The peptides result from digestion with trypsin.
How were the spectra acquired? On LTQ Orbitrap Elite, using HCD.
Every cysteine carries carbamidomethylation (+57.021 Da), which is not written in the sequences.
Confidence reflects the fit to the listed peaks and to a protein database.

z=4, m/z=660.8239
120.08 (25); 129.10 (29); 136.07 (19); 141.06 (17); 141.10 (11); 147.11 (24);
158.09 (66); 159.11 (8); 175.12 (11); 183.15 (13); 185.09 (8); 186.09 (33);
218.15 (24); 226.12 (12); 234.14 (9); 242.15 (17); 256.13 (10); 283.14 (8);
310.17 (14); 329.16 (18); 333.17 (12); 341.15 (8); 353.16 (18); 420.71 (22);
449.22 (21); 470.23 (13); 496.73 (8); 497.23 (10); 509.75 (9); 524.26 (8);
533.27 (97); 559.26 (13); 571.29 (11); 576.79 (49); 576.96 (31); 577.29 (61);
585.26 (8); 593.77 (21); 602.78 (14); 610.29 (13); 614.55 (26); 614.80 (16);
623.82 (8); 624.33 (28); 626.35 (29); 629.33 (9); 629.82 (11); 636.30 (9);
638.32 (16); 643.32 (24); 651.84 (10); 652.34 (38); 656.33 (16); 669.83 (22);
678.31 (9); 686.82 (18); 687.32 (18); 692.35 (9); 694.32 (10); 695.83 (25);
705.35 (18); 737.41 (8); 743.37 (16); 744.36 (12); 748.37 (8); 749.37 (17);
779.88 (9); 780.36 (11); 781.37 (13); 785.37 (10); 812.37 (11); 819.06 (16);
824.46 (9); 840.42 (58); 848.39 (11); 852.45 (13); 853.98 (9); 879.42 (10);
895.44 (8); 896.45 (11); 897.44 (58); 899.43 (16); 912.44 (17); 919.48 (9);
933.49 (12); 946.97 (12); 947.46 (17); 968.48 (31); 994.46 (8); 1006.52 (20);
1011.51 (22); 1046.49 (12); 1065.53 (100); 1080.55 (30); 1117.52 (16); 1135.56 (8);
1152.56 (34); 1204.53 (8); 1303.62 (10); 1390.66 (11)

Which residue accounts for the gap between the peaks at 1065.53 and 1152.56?
The gap comes to 87.03. The residue that fits is serine (S), residue mass 87.03.

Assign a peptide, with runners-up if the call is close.
* NAPLDSKDENFASVSPAGPSSVHN(deam)AK	high, 98%

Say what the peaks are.
F immonium 120.08
y1-H2O 129.10
y1 147.11
a2 158.09
int. SP 185.09
b2 186.09
y2 218.15
int. PAG 226.12
int. SPA 256.13
b3 283.14
y3 333.17
y8++ 420.71
y9++ 449.22
y4 470.23
y11-H2O++ 524.26
y11++ 533.27
y12++ 576.79
y12++ isotope 577.29
y24++++ 614.55
y24++++ isotope 614.80
y6-H2O 638.32
y6 656.33
y14++ 669.83
y15++ 705.35
y7 743.37
y24+++ 819.06
y8 840.42
y9-H2O 879.42
y9 897.44
y10 968.48
y11 1065.53
y12 1152.56